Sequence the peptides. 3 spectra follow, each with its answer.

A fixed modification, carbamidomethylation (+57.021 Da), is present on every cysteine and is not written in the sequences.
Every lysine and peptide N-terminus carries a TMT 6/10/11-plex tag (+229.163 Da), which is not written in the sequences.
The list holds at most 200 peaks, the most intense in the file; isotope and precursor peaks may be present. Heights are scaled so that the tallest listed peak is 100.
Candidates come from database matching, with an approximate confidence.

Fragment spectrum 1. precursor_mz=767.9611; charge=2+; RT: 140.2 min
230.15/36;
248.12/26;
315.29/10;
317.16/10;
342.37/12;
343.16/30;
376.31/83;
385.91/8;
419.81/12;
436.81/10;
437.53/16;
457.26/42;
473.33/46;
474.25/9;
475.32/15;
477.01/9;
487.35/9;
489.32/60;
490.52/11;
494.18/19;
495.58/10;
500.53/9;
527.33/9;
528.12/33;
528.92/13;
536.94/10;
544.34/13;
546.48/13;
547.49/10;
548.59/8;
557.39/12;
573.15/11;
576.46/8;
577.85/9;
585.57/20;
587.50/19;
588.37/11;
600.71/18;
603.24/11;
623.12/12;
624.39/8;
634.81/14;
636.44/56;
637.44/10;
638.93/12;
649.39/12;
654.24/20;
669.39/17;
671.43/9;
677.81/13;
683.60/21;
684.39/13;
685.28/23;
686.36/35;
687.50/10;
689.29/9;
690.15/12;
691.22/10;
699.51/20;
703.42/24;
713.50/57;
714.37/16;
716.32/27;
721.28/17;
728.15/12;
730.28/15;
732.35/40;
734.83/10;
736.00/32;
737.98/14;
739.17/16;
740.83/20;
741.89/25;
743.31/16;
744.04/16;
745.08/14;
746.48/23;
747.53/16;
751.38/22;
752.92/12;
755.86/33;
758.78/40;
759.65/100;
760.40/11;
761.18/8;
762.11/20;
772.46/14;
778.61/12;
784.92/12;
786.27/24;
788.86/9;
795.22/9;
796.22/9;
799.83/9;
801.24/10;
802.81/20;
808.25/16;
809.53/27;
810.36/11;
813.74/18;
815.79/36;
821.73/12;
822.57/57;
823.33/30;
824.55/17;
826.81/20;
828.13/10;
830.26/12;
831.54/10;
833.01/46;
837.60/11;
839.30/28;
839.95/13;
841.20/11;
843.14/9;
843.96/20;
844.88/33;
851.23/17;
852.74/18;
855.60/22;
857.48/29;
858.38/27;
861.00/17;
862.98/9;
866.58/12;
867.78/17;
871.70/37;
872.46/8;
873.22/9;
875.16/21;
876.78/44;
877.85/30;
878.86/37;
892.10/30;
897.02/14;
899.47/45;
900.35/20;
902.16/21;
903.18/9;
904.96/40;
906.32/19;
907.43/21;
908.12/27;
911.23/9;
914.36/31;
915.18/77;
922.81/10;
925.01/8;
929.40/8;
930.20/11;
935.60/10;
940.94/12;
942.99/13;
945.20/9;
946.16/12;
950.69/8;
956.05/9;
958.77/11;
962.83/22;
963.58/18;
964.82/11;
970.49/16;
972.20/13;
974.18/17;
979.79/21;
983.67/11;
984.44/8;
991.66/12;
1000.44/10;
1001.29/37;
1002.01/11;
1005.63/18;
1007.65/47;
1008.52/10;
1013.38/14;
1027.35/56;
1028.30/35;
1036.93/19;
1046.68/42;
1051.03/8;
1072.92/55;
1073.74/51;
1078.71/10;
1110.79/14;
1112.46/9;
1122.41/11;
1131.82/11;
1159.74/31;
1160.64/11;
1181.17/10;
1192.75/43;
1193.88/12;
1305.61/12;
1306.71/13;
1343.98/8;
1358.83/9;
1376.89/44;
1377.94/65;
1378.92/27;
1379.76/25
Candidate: LNAGQWFLK
Confidence: almost certain, 99%
Modified residues: only the fixed ones; Precursor error: +0.2 ppm; Cleavages seen: 8 of 8; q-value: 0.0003; Protein: Glycerophosphodiester phosphodiesterase domain-containing protein 5 (GDPD5, Q8WTR4); Stretches of unproven order: none
Marked peaks: a1 (315.29); b1 (343.16); y1 (376.31); b2 (457.26); y2 (489.32); y3 (636.44); y3+i (637.44); b5 (713.50); b5+i (714.37); precursor-H2O²⁺ (758.78); y4 (822.57); b6 (899.47); b6+i (900.35); y5 (950.69); y6 (1007.65); y6+i (1008.52); b7 (1046.68); y7 (1078.71); b8 (1159.74); b8+i (1160.64); y8 (1192.75); y8+i (1193.88)

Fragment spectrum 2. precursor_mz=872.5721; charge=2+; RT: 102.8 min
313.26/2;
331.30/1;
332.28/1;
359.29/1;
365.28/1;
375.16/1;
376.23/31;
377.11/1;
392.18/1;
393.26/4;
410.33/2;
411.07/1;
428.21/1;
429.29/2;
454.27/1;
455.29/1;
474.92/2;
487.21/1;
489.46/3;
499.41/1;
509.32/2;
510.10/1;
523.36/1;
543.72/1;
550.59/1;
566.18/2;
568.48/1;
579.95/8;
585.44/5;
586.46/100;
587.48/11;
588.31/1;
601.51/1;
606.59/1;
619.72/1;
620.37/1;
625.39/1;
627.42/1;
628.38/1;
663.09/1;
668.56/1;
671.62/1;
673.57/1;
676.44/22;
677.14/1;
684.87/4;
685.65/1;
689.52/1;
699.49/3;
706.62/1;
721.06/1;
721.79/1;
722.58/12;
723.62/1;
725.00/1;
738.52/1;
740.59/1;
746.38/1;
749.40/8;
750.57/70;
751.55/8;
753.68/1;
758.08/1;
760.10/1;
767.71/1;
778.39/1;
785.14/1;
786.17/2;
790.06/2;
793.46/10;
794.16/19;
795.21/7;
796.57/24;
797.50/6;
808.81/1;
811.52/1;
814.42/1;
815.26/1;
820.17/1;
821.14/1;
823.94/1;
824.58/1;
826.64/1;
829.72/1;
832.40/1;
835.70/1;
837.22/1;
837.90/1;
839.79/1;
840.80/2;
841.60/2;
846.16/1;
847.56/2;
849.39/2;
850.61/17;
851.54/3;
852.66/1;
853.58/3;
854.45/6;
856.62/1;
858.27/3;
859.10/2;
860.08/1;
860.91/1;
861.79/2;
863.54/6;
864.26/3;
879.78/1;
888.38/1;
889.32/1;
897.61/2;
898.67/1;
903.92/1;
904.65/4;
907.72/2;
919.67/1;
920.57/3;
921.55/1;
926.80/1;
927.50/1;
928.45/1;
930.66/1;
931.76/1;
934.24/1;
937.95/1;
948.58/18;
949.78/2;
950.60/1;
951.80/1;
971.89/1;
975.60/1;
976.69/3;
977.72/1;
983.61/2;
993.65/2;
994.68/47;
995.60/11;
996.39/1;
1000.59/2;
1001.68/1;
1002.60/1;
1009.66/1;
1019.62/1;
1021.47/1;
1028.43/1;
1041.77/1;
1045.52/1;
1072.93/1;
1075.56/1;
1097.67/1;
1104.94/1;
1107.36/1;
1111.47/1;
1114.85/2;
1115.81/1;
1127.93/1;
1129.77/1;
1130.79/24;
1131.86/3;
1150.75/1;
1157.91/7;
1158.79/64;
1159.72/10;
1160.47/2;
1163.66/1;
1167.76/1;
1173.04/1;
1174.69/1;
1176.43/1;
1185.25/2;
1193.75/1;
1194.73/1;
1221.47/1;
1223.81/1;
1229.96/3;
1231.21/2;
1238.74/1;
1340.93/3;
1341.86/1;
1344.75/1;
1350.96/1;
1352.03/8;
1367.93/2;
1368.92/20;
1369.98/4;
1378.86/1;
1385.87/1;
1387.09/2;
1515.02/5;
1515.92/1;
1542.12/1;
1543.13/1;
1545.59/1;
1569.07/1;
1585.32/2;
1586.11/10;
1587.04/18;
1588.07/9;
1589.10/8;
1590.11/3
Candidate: YKPTPIPIK
Confidence: almost certain, 99%
Modified residues: only the fixed ones; Precursor error: +1.7 ppm; Cleavages seen: 8 of 8; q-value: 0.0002; Protein: Desmoglein-2 (DSG2, Q14126); Stretches of unproven order: none
Marked peaks: y1 (376.23); y1+i (377.11); b1 (393.26); y2 (489.46); b6²⁺ (579.95); y3 (586.46); y3+i (587.48); y4 (699.49); a2 (722.58); b2 (750.57); b2+i (751.55); y5 (796.57); y5+i (797.50); precursor-H2O²⁺ (863.54); y6 (897.61); y6+i (898.67); a4 (920.57); b4 (948.58); y7-H2O (976.69); y7-H2O+i (977.72); y7 (994.68); y7+i (995.60); a6 (1130.79); b6 (1158.79); b6+i (1159.72); a8 (1340.93); y8 (1352.03); b8 (1368.92); b8+i (1369.98)

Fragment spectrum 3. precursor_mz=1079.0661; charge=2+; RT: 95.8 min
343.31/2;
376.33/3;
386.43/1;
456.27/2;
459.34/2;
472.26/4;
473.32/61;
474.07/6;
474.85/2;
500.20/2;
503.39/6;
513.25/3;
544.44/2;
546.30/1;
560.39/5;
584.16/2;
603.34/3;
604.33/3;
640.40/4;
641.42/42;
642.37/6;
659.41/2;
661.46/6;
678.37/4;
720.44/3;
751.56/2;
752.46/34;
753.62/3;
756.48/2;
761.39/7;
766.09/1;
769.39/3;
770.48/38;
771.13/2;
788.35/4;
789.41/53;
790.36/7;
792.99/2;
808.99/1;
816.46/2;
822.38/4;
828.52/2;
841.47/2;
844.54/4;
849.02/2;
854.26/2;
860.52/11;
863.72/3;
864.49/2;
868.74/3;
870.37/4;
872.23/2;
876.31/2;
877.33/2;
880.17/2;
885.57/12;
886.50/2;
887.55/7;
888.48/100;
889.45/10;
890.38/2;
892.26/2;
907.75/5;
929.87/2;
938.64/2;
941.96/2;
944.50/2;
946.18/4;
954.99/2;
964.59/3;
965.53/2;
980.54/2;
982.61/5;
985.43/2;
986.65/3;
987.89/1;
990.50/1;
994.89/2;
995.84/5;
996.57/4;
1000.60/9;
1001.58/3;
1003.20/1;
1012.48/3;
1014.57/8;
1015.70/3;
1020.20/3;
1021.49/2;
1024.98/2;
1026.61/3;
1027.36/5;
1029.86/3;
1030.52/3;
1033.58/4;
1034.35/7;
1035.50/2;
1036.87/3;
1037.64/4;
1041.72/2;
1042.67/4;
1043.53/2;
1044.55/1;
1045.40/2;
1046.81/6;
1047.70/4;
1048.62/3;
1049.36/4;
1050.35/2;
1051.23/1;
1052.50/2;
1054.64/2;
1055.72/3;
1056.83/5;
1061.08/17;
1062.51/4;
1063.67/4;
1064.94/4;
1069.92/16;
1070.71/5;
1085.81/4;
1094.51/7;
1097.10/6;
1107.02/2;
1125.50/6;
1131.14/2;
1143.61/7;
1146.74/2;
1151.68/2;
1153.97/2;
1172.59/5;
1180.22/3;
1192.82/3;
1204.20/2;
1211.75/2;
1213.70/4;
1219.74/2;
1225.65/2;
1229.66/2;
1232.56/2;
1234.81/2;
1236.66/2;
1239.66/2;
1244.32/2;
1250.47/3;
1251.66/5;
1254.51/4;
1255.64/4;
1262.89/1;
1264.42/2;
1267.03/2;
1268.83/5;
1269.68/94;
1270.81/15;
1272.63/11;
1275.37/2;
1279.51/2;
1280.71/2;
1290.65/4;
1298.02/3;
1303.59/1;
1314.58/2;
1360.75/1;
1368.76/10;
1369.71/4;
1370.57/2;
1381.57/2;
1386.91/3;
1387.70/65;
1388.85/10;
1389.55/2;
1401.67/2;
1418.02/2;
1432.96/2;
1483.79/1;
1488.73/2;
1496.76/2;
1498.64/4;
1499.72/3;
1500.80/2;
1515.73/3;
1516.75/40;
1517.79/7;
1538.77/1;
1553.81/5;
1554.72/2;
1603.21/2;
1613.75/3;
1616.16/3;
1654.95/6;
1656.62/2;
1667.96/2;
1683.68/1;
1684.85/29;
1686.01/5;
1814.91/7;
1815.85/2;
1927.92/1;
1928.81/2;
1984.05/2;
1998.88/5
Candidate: ICTGQVPSAEDEPAPK
Confidence: almost certain, 99%
Modified residues: only the fixed ones; Precursor error: -0.6 ppm; Cleavages seen: 14 of 15; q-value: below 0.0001; Protein: Death-inducer obliterator 1 (DIDO1, Q9BTC0); Stretches of unproven order: S8-A9
Marked peaks: b1 (343.31); y1 (376.33); y2 (473.32); b2 (503.39); y4 (641.42); y4+i (642.37); b4 (661.46); y5-H2O (752.46); y5-H2O+i (753.62); a5 (761.39); y5 (770.48); b5 (789.41); b5+i (790.36); a6 (860.52); y6 (885.57); y6+i (886.50); b6 (888.48); b6+i (889.45); y7-H2O (996.57); y7 (1014.57); y7+i (1015.70); b8-H2O (1054.64); precursor-H2O²⁺ (1069.92); b9 (1143.61); y9 (1172.59); y10-H2O (1251.66); y10 (1269.68); y10+i (1270.81); b10 (1272.63); y11 (1368.76); b11 (1387.70); b11+i (1388.85); a12 (1488.73); b12-H2O (1498.64); b12 (1516.75); b12+i (1517.79); y13 (1553.81); y13+i (1554.72); b13 (1613.75); y14 (1654.95); b14 (1684.85); b14+i (1686.01); y15 (1814.91); y15+i (1815.85)

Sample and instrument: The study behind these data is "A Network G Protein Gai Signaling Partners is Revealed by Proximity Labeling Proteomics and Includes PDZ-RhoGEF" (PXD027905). Biological source: Homo sapiens. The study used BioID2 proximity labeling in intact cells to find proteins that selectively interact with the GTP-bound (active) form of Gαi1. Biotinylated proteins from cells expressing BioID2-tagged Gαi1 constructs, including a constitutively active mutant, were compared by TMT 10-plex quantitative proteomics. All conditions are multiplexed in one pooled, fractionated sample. Peptides were generated by digestion with trypsin. Fragment spectra were generated by CID and measured on Orbitrap Fusion. MS2 resolution: low (0.5 m/z tolerance).